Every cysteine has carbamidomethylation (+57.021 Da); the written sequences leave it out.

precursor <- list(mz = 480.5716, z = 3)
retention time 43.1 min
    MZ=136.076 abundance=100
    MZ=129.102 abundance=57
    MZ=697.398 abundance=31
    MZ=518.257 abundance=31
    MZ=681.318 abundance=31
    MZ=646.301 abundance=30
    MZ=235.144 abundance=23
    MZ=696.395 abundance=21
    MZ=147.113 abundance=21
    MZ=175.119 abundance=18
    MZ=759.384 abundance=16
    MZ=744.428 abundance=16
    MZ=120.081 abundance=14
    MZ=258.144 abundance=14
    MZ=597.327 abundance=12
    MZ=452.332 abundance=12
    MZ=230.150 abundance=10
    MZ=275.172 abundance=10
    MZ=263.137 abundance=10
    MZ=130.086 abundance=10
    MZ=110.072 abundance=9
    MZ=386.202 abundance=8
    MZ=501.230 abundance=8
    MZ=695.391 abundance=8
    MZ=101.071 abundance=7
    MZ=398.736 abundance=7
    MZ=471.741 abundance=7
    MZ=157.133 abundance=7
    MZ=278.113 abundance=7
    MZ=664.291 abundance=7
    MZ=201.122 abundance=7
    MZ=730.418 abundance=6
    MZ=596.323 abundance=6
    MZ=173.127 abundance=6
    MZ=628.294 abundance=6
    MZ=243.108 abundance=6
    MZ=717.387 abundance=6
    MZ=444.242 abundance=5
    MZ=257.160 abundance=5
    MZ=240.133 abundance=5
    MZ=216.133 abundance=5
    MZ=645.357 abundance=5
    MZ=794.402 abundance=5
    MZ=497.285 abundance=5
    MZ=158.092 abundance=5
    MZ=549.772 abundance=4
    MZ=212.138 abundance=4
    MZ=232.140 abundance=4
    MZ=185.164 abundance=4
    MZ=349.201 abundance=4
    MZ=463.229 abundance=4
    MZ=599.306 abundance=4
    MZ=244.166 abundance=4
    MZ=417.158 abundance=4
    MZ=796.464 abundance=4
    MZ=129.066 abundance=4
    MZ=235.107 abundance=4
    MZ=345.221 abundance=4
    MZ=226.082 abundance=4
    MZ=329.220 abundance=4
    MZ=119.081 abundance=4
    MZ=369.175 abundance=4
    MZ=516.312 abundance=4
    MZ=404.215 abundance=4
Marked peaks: imm. Q (101.071) | y1-H2O (129.102) | y1-NH3 (130.086) | imm. Y (136.076) | y1 (147.113) | b2-H2O (212.138) | b2 (230.150) | y2-H2O (257.160) | y2-NH3 (258.144) | y2 (275.172) | internal-YN (278.113) | b3 (329.220) | y3-H2O (386.202) | y3 (404.215) | internal-VDSD (417.158) | b4 (444.242) | y4-NH3 (501.230) | y4 (518.257) | b6-H2O (628.294) | b6 (646.301) | y5-NH3 (664.291) | y5 (681.318) | b7 (759.384) | y6 (794.402)
Sequence: TKVDSDLYNEQK (99%)
PTMs: none
Formula: C61H98N16O24
Share of listed intensity explained: 56%
Bond coverage: 9 of 11
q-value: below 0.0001
From protein: Interferon gamma inducible protein 47 (Ifi47, Q99M59)
Position in protein: 188-199
Organism: Mus musculus
Observed mass: 1438.693 Da

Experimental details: Sample: Mus musculus. Digestion protease: trypsin.